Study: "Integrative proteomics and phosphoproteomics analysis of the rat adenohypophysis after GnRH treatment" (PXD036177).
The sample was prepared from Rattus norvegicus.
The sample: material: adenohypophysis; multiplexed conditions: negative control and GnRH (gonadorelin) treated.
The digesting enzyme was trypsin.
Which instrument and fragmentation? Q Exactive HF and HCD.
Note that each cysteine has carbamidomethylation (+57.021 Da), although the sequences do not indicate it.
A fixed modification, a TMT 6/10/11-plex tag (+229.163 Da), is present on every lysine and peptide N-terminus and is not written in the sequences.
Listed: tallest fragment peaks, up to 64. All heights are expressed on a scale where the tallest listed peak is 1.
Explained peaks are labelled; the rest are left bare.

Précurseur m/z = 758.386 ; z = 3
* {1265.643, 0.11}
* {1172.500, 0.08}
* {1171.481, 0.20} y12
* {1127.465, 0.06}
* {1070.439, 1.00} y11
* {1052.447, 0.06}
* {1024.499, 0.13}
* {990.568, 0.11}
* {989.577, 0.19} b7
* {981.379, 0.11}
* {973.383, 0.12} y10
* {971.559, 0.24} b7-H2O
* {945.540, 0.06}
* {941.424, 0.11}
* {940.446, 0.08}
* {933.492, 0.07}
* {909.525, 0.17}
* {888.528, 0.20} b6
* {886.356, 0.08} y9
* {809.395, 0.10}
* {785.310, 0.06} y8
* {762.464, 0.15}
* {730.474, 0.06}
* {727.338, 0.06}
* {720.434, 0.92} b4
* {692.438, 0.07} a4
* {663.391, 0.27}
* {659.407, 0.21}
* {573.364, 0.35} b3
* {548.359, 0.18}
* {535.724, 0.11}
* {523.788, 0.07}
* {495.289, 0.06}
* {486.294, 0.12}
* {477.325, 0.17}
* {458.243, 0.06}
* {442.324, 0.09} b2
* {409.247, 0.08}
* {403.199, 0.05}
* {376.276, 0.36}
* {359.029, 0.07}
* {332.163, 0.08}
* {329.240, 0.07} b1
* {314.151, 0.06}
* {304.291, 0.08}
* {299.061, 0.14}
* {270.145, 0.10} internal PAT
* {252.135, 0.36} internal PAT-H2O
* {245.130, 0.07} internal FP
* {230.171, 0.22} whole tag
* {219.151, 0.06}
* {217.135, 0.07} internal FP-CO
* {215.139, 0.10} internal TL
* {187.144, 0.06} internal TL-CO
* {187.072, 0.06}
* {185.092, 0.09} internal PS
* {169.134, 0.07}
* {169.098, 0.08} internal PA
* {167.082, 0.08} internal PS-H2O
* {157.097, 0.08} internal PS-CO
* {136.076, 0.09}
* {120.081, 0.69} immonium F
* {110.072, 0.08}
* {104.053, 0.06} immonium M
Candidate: VLMFPATLTPSTSSQGQADA, carrying a sodium ion in place of a proton (+21.982 Da) at an undetermined site, probability 90%
Species: Rattus norvegicus